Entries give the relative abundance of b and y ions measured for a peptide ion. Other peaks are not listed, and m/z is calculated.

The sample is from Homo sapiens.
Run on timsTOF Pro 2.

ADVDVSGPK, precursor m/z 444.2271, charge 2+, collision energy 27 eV
602.314=999 "y6+";487.287=568 "y5+";701.383=552 "y7+";301.187=509 "y3+";816.410=264 "y8+";244.166=230 "y2+";388.219=208 "y4+";401.167=161 "b4+"

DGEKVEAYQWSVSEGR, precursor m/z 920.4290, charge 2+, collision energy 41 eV
529.262=999 "b5+";302.098=703 "b3+";892.405=633 "b8+";1182.554=591 "y10+";448.215=542 "y4+";658.304=450 "b6+";820.395=450 "y7+";729.341=387 "b7+"
232.140=345 "y2+";547.283=345 "y5+";1311.596=345 "y11+";430.193=310 "b4+";1410.665=246 "y12+";1392.643=169 "b12+";634.315=84 "y6+";1111.517=84 "y9+"
1206.543=84 "b10+";1293.575=84 "b11+";361.183=77 "y3+";948.453=70 "y8+"

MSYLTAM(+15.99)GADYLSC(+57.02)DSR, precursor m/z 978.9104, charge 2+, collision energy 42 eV
382.143=999 "b3+";495.227=883 "b4+";624.241=739 "y5+";1086.452=536 "y9+";667.312=521 "b6+";1015.415=521 "y8+";596.275=478 "b5+";262.151=420 "y2+"
1361.546=376 "y12+";537.209=348 "y4+";737.325=348 "y6+";900.388=348 "y7+";1220.496=333 "b11+";1462.594=333 "y13+";1580.643=304 "b14+";1290.509=203 "y11+"
814.347=159 "b7+";942.406=159 "b9+";1143.474=159 "y10+";377.178=145 "y3+"

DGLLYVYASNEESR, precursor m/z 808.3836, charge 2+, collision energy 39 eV
955.412=999 "y8+";286.140=893 "b3+";562.287=656 "b5+";399.224=485 "b4+";391.194=420 "y3+";1217.543=414 "y10+";721.311=396 "y6+";1054.480=367 "y9+"
520.236=254 "y4+";634.279=254 "y5+";895.456=189 "b8+";1225.573=148 "b11+";1330.627=136 "y11+";792.348=130 "y7+";824.419=130 "b7+";661.356=65 "b6+"

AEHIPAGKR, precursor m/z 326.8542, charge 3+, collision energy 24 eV
360.235=999 "y3+";264.666=571 "y5++";338.146=538 "b3+";528.325=527 "y5+";431.272=483 "y4+";451.230=483 "b4+";641.409=121 "y6+"

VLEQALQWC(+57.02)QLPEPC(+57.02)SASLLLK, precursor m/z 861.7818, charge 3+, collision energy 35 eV
782.441=999 "b7+";607.826=944 "y11++";664.368=758 "y12++";494.778=659 "y9++";470.261=637 "b4+";1369.693=615 "b11+";731.466=538 "y7+";728.397=428 "y13++"
1128.551=362 "b9+";1214.645=307 "y11+";968.520=285 "b8+";1242.635=241 "y21++";1256.609=154 "b10+";901.452=132 "y15++";988.550=132 "y9+";654.382=121 "b6+"
965.482=110 "y16++"

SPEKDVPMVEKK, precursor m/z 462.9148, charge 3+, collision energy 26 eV
404.250=999 "y3+";656.325=795 "b6+";503.319=785 "y4+";328.666=560 "b6++";366.210=418 "y6++";601.826=398 "y10++";442.230=306 "b4+";731.412=265 "y6+"
557.257=204 "b5+";634.359=153 "y5+";275.208=122 "y2+";1073.602=112 "y9+"

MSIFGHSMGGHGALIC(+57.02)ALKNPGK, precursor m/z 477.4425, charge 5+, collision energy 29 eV
301.187=999 "y3+";1000.561=643 "y9+";543.325=459 "y5+";1241.703=368 "y12+";635.776=344 "b13++";727.446=299 "y7+";656.409=264 "y6+"

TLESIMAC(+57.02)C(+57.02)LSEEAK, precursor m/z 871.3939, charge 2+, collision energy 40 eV
996.412=999 "y8+";544.298=929 "b5+";431.214=604 "b4+";836.382=523 "y7+";344.182=500 "b3+";1198.490=500 "y10+";1067.450=325 "y9+";906.406=267 "b8+"
675.338=174 "b6+";476.235=128 "y4+";563.267=116 "y5+";1311.574=116 "y11+";1398.606=116 "y12+"

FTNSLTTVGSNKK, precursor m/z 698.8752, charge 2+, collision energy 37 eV
834.468=999 "y8+";533.304=758 "y5+";733.420=643 "y7+";1148.627=482 "y11+";450.198=230 "b4+";632.373=149 "y6+";947.552=115 "y9+"

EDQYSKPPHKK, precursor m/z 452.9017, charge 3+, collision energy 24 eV
492.785=999 "y8++";275.208=745 "y2+";606.372=720 "y5+";411.253=663 "y7++";984.562=401 "y8+";614.328=344 "y10++";821.499=328 "y7+";303.690=262 "y5++"
412.267=221 "y3+";734.467=205 "y6+";509.319=98 "y4+"